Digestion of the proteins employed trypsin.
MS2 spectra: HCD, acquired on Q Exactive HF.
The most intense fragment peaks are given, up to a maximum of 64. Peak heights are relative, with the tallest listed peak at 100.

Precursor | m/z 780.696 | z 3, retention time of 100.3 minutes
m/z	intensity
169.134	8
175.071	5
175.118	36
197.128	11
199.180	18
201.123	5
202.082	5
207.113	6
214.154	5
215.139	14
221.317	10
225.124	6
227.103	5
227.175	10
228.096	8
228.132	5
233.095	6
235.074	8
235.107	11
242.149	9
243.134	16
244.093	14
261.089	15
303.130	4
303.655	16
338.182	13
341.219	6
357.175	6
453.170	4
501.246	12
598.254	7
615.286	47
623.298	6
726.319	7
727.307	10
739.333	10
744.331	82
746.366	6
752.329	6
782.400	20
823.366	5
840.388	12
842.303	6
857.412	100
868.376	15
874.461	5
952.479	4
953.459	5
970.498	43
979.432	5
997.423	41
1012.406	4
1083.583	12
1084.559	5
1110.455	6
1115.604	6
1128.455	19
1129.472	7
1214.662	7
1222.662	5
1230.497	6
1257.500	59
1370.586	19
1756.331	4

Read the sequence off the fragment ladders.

The 3+ precursor ion, m/z 780.696, has neutral mass 2339.066 Da.

y series | from C-terminus | start H2O + H+ (19.018):
y1 175.118: +156.100 = R
y2 338.182: +163.064 = Y
y3 501.246: +163.064 = Y
y4 615.286: +114.040 = N
y5 744.331: +129.045 = E
y6 857.412: +113.081 = L/I
y7 970.498: +113.086 = L/I
y8 1083.583: +113.085 = L/I
Last y ion to whole peptide (MH+): 1256.49 = a gap that this step does not resolve

The b-ion series, read from the N-terminus, with a start of 1.007 (one proton):
b2 175.071: +174.064 = perhaps S + S
b 303.130: +128.059 = a mass that would fit Q, or A + G
b 739.333: +436.203 = a gap that this step does not resolve
b 868.376: +129.043 = E
b 997.423: +129.047 = E
b 1128.455: +131.032 = M
b 1257.500: +129.045 = E
b 1370.586: +113.086 = L/I

What the steps support is {174.064}{128.059}{436.203}EEMELLLENYYR; they leave the rest open. Any L could be I.

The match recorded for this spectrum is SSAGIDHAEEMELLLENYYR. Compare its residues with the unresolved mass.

174.064 = SS (calculated 174.064)
128.059 = AG (calculated 128.059)
436.203 = IDHA (calculated 436.207)
Whole peptide: calculated 2339.074 Da, measured 2339.066.

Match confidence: 0.99
Peak assignments: b2 (175.07), y1 (175.12), internal LL-CO (199.18), internal EL-CO (215.14), internal EL-H2O (225.12), internal LL (227.18), b3-H2O (228.10), internal EM-CO (233.10), internal AGI (242.15), internal EL (243.13), internal EN (244.09), internal EM (261.09), b4 (303.13), y2 (338.18), internal LEN (357.18), internal DHAE (453.17), y3 (501.25), y4-NH3 (598.25), y4 (615.29), y5-H2O (726.32), y5-NH3 (727.31), b8 (739.33), y5 (744.33), y6-NH3 (840.39), y6 (857.41), b9 (868.38), y7-H2O (952.48), y7-NH3 (953.46), y7 (970.50), b10 (997.42), y8 (1083.58), b11-H2O (1110.46), b11 (1128.46), b12 (1257.50), b13 (1370.59)